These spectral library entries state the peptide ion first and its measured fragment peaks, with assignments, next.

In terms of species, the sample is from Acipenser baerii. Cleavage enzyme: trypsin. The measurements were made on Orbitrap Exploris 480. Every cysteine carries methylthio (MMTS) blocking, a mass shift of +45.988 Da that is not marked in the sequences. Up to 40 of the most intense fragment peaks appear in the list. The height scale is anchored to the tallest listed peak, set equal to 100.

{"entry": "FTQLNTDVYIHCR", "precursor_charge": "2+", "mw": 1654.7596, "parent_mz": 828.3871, "data": [[101.070, 43.7, "immonium Q"], [120.081, 27.1, "immonium F"], [131.070, 7.8], [149.080, 6.9], [159.108, 21.3], [176.107, 9.5], [187.108, 17.7], [199.083, 9.5], [211.143, 11.4], [214.155, 7.4, "int. QL-CO"], [221.128, 11.9, "a2"], [231.113, 17.3, "b2-H2O"], [242.151, 6.9, "int. QL"], [249.124, 6.4, "b2"], [257.180, 16.4], [293.203, 14.8], [316.151, 6.0, "int. TDV"], [324.153, 15.6], [359.171, 25.4, "b3-H2O"], [377.181, 11.1, "b3"], [385.171, 17.1], [461.178, 29.5, "y3"], [574.262, 18.5, "y4"], [627.286, 8.7], [737.324, 33.1, "y5"], [742.310, 17.1], [836.388, 36.0, "y6"], [841.381, 5.6], [951.422, 34.4, "y7"], [1052.467, 40.5, "y8"], [1102.553, 31.8], [1149.486, 23.0, "y9-NH3"], [1153.564, 43.8], [1166.510, 100.0, "y9"], [1262.562, 11.5, "y10-NH3"], [1279.596, 53.6, "y10"], [1372.616, 9.1], [1389.638, 10.3, "y11-H2O"], [1407.657, 13.5, "y11"], [1637.761, 6.1]]}
Estimated confidence: almost certain, 99%

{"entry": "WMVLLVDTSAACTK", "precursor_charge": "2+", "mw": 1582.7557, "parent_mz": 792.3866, "data": [[149.071, 36.1], [159.091, 51.2, "immonium W"], [170.076, 15.3], [175.119, 9.6], [185.165, 11.3, "int. VL-CO"], [213.160, 14.5, "int. VL"], [218.100, 23.7], [227.153, 9.3], [239.154, 11.0], [242.129, 21.2], [248.160, 9.0, "y2"], [259.135, 12.0], [286.124, 9.8], [290.132, 76.7, "a2"], [301.113, 18.1], [318.127, 100.0, "b2"], [326.243, 9.8, "int. VLL"], [332.131, 9.7], [344.202, 10.5, "int. MVL"], [372.178, 9.5], [400.176, 14.7], [417.196, 44.1, "b3"], [468.190, 23.0, "y4"], [530.299, 25.2], [539.229, 13.1, "y5"], [626.271, 16.4, "y6"], [643.387, 48.6], [685.313, 13.4], [727.309, 30.5, "y7"], [742.454, 16.0], [842.347, 55.7, "y8"], [941.405, 69.8, "y9"], [958.534, 22.1], [1003.538, 23.3], [1027.552, 8.5], [1045.566, 38.7], [1054.491, 62.4, "y10"], [1168.575, 60.2], [1267.644, 47.7], [1398.681, 9.6]]}
Estimated confidence: almost certain, 99%

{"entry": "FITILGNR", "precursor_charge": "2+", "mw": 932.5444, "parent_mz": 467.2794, "data": [[101.071, 2.6], [104.053, 5.1], [113.071, 3.0], [120.081, 56.2, "immonium F"], [130.079, 3.9], [136.076, 12.0], [143.118, 2.7], [147.113, 2.1], [150.059, 4.5], [158.092, 3.3, "y1-NH3"], [161.074, 1.9], [169.134, 2.2], [175.121, 8.1, "y1"], [187.144, 10.6, "int. IT-CO"], [197.129, 3.2, "int. IT-H2O"], [199.180, 3.3], [203.103, 1.8], [215.139, 7.2, "int. IT"], [219.136, 5.0], [221.130, 3.9], [233.165, 50.0, "a2"], [242.150, 2.1], [247.140, 1.9], [253.166, 5.8], [261.153, 12.9], [272.136, 2.9, "y2-NH3"], [289.164, 1.6, "y2"], [294.182, 1.7], [329.159, 3.1, "y3-NH3"], [341.220, 4.7], [346.183, 13.6, "y3"], [362.206, 2.7, "b3"], [370.209, 4.1], [442.243, 4.3, "y4-NH3"], [459.269, 25.7, "y4"], [572.352, 18.6, "y5"], [673.399, 100.0, "y6"], [687.390, 7.2], [706.302, 4.7], [786.488, 7.4, "y7"]]}
Estimated confidence: almost certain, 99%

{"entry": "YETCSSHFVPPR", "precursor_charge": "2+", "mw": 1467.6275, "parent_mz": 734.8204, "data": [[136.075, 42.7, "immonium Y"], [175.117, 19.1, "y1"], [202.086, 2.9], [219.135, 6.1], [251.052, 2.3, "int. TC"], [255.146, 2.5, "y2-NH3"], [265.118, 31.5, "a2"], [272.172, 7.7, "y2"], [285.135, 2.5, "int. HF"], [293.114, 26.0, "b2"], [352.194, 13.3, "y3-NH3"], [369.224, 100.0, "y3"], [394.161, 7.4, "b3"], [420.233, 3.4, "y7²⁺"], [468.292, 21.7, "y4"], [615.361, 34.7, "y5"], [709.241, 6.9], [752.415, 9.0], [752.420, 22.5, "y6"], [808.303, 10.4], [826.284, 8.5, "a7"], [836.273, 7.9, "b7-H2O"], [839.449, 21.1, "y7"], [854.279, 11.7, "b7"], [926.485, 30.2, "y8"], [937.342, 4.4], [973.354, 11.3, "a8"], [983.338, 5.1, "b8-H2O"], [1001.350, 22.9, "b8"], [1072.426, 5.8, "a9"], [1075.482, 37.9, "y9"], [1082.411, 4.2, "b9-H2O"], [1100.420, 18.1, "b9"], [1158.529, 5.6, "y10-H2O"], [1176.528, 75.3, "y10"], [1287.557, 5.2, "y11-H2O"], [1305.569, 9.9, "y11"], [1305.574, 7.8], [1450.626, 4.4], [1468.634, 16.8, "precursor"]]}
Estimated confidence: almost certain, 99%